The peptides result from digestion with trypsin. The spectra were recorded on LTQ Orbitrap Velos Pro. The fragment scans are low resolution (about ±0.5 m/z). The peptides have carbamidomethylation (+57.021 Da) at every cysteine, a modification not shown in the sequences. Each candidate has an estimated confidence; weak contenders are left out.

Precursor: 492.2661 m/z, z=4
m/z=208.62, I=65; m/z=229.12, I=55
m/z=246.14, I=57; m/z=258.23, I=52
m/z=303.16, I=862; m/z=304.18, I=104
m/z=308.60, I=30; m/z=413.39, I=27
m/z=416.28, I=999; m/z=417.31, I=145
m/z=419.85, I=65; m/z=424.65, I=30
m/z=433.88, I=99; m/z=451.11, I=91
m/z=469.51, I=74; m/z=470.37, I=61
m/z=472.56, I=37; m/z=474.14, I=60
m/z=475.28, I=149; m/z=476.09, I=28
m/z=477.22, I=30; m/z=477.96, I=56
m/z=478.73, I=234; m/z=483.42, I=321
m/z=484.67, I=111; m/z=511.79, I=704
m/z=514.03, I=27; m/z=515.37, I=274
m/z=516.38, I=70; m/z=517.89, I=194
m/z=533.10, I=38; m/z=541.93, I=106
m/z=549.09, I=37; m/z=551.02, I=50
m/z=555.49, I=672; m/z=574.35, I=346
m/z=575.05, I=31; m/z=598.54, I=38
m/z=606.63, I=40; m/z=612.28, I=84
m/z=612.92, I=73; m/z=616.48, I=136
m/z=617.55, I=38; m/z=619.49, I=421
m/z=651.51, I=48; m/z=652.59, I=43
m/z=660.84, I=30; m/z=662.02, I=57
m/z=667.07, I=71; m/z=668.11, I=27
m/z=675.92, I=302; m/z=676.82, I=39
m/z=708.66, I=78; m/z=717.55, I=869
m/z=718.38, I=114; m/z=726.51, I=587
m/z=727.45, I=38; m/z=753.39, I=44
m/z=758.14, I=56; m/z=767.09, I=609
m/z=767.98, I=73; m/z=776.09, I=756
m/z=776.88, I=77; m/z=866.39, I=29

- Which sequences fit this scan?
  IDGTHQTLQGADLTVIGAR (confidence 99%)

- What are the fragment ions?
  {"y2": 246.14, "y3": 303.16, "y4": 416.28, "y4 isotope": 417.31, "b8++": 433.88, "y5": 515.37, "y5 isotope": 516.38, "y11-H2O++": 541.93, "y11++": 551.02, "y6": 616.48, "y6 isotope": 617.55, "b12++": 619.49, "b13++": 675.92, "b14-H2O++": 717.55, "b14++": 726.51, "b7": 753.39, "b15-H2O++": 767.09, "b15++": 776.09, "b8": 866.39}

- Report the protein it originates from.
  Cell surface glycolipoprotein MPT83 (mpt83, P9WNF3), residues 168 to 186.

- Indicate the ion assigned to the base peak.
  The peak at m/z 416.28 is the ion y4, which here means the last 4 residues (IGAR), charge 1+.

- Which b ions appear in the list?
  b7, b8, b12, b13, b14 and b15.